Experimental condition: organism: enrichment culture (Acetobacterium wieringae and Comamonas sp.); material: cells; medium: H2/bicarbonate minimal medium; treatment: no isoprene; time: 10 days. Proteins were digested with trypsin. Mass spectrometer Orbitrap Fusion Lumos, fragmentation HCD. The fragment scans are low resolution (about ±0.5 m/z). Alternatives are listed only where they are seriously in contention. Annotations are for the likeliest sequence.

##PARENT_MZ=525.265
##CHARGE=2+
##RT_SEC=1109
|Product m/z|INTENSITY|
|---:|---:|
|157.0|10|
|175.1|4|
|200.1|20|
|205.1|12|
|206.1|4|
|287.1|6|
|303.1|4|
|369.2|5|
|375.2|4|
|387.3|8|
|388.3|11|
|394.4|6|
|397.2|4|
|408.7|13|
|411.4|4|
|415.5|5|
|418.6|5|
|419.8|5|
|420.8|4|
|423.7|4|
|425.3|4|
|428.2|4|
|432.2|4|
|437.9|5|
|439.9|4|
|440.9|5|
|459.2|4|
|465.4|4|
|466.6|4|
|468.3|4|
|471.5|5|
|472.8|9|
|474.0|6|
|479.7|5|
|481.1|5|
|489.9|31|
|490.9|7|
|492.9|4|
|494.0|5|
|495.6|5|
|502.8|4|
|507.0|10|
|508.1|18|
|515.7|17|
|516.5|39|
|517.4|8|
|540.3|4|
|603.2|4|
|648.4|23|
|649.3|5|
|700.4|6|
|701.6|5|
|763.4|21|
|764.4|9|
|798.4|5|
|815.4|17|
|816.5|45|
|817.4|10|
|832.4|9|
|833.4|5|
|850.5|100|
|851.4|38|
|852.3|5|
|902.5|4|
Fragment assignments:
y1 +R 175.1
y3 +TV 375.2
y6 +GSE 648.4
y7 +D 763.4
y8 +S 850.5
y9++ +K 489.9
b2 +AK 200.1
b3 +S 287.1
b5 +DG 459.2
y8-H2O 832.4
p-H2O++ 516.5
y6 13C 649.3
y7 13C 764.4
y8 13C 851.4
Call: AKSDGSETVR
Assignment confidence: 0.99
Intensity explained: 47%; Cleavages seen: 7 of 9; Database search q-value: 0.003; Neutral mass: 1048.515 Da